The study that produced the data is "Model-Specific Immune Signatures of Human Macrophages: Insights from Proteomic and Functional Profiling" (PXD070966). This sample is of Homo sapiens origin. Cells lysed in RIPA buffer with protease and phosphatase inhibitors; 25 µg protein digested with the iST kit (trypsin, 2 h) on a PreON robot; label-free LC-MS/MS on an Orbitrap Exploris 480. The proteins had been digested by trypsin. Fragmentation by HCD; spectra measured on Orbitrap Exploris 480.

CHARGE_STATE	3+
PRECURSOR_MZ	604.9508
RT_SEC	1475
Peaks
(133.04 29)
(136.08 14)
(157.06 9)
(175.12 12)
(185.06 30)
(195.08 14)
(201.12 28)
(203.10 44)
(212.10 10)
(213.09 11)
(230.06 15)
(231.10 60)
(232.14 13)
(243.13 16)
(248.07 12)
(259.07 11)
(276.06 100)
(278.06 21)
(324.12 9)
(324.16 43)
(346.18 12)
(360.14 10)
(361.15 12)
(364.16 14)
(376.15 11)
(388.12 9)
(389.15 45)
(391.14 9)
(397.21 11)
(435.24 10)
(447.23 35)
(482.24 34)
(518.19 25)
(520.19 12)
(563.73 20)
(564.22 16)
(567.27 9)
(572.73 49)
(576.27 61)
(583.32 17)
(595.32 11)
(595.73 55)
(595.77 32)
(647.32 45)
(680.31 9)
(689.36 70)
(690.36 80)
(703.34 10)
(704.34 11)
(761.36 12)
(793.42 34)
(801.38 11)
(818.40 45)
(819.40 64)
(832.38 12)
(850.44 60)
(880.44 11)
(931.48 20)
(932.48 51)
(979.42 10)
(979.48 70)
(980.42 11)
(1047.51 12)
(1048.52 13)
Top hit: NPEISHM[+15.9949]LNNPDIM[+15.9949]R
Estimated confidence: probable, 90%
Alternatives: none in contention
Mods: oxidation on M7 and oxidation on M14 | Molecular formula: C74H121N23O26S2 | Error: +0.6 ppm | Cleavages seen: 6 of 14 | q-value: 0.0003 | From protein: Ubiquilin-1 (UBQLN1, Q9UMX0) | Residues: 222-236 | Species: Homo sapiens | Order not shown by the fragments: N1-P2, E3-I4, S5-N9, P11-D12, I13-M14
Annotated peaks: 647.32 is y5, 324.16 is y5(2+), 583.32 is y5-CH4SO, 195.08 is b2-NH3, 761.36 is y6, 175.12 is y1, 212.10 is b2, 435.24 is y3, 680.31 is y11(2+), 324.12 is b3-NH3
Another precursor seems to contribute: C[+57.0215]DLELETNGR/2 at m/z 603.78, with 232.14 is y2, 276.06 is b2, 346.18 is y3, 389.15 is b3, 447.23 is y4, 518.19 is b4, 576.27 is y5, 689.36 is y6, 818.40 is y7, 931.48 is y8